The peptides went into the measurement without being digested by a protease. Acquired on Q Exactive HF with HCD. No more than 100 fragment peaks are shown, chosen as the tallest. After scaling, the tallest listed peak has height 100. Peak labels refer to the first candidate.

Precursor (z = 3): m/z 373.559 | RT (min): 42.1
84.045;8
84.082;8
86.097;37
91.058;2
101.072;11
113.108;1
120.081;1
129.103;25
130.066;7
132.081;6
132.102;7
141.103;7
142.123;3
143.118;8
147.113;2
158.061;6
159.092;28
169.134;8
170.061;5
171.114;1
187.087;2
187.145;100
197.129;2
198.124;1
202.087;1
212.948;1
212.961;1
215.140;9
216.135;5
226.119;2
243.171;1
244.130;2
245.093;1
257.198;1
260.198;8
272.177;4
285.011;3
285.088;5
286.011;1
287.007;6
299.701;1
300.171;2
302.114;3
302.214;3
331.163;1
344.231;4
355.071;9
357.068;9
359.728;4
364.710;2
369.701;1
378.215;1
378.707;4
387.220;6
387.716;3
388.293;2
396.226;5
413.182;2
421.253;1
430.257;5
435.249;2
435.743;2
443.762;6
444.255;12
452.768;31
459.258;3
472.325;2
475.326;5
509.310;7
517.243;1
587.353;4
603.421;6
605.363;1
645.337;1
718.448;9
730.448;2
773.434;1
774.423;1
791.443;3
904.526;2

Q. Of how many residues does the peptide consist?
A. 9 residues.

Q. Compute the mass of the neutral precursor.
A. Using (m/z − 1.00728) × 3, the mass is 1117.655 Da.

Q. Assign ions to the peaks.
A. 84.082: K-NH3 immonium, 86.097: L/I immonium, 132.102: y1, 159.092: W immonium, 187.145: a2, 197.129: b2-H2O, 198.124: internal KS-H2O, 215.140: b2, 216.135: internal KS, 243.171: y2-NH3, 244.130: internal DK, 257.198: internal KK, 260.198: y2, 272.177: internal LW-CO, 300.171: internal LW, 302.114: internal WD, 302.214: y5(2+), 331.163: internal DKS, 344.231: internal KSK, 359.728: y6(2+), 388.293: y3, 443.762: y7-H2O(2+), 444.255: y7-NH3(2+), 452.768: y7(2+), 459.258: internal DKSK, 472.325: internal KSKK, 475.326: y4, 509.310: y8(2+), 517.243: internal WDKS, 603.421: y5, 718.448: y6, 904.526: y7

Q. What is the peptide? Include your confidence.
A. TLWDKSKKL, 99%

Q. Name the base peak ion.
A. mz=187.145; ion=a2; description=the first 2 residues (TL), charge 1+, minus CO

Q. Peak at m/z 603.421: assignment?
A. m/z 603.421, ion y5, the last 5 residues (KSKKL), charge 1+.